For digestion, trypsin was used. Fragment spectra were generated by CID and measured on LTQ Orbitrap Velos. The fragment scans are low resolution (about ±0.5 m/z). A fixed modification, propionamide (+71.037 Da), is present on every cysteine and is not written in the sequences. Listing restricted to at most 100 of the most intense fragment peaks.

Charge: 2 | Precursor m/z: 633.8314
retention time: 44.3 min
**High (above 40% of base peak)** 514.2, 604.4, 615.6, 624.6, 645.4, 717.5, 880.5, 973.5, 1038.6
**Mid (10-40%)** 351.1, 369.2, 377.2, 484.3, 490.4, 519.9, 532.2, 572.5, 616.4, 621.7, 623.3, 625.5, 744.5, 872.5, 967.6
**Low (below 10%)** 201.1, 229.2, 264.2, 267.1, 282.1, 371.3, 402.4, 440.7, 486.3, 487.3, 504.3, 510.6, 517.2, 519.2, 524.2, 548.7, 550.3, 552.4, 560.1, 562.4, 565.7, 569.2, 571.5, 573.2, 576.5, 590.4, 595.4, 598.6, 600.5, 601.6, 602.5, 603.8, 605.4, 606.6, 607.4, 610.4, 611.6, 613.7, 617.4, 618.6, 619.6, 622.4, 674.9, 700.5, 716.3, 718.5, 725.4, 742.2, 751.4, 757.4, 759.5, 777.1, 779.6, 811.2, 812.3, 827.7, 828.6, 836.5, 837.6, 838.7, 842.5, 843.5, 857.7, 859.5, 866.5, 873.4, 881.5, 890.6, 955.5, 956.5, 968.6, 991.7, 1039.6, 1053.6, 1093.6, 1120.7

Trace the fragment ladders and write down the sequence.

Precursor m/z 633.8314, charge 2+, neutral mass 1265.648 Da.

y series, C-terminal end first, starting from the mass of water plus a proton (19.018):
y(n) 377.2: +358.2 = a gap (residues unknown)
y(n) 490.4: +113.2 = L/I
y(n) 604.4: +114.0 = N
y(n) 717.5: +113.1 = L/I
y(n) 880.5: +163.0 = Y
y(n) 967.6: +87.1 = S
y(n) 1038.6: +71.0 = A
Intact peptide (MH+) less the final y ion: 228.1 = a gap consistent with D + L/I, or E + V, or M + P, or N + N

b series read N-terminus first; origin at a proton (1.007):
b2 229.2: +228.2 = a gap consistent with D + L/I, or E + V, or M + P, or N + N
b(n) 550.3: +321.1 = a gap consistent with C(+71.04) + F, or C(+71.04) + M(+15.99)
b(n) 890.6: +340.3 = a gap (residues unknown)
b(n) 991.7: +101.1 = T
MH+ less water exceeds the last b ion by 256.9, corresponding to a gap consistent with A + W, or E + K/Q, or R + T

Putting the steps together: <gap 228.2>ASYLNLT<gap 256.9>. This is not a full sequence. Each L may be isoleucine.

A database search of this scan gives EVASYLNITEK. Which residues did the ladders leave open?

Gap 228.2 -> EV (228.111)
Gap 256.9 -> EK (257.138)
The peptide's calculated mass is 1265.650 Da.

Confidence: very high, 99%
Fragment matches: 377.2 -> y3, 490.4 -> y4, 604.4 -> y5, 717.5 -> y6, 880.5 -> y7, 967.6 -> y8, 484.3 -> y8^2, 1038.6 -> y9, 519.9 -> y9^2, 229.2 -> b2, 550.3 -> b5, 890.6 -> b8, 991.7 -> b9, 700.5 -> y6-NH3, 369.2 -> b4-H2O, 532.2 -> b5-H2O, 645.4 -> b6-H2O, 759.5 -> b7-H2O, 872.5 -> b8-H2O, 973.5 -> b9-H2O, 201.1 -> a2, 624.6 -> parent-H2O^2, 605.4 -> y5 isotope, 718.5 -> y6 isotope, 881.5 -> y7 isotope, 968.6 -> y8 isotope, 1039.6 -> y9 isotope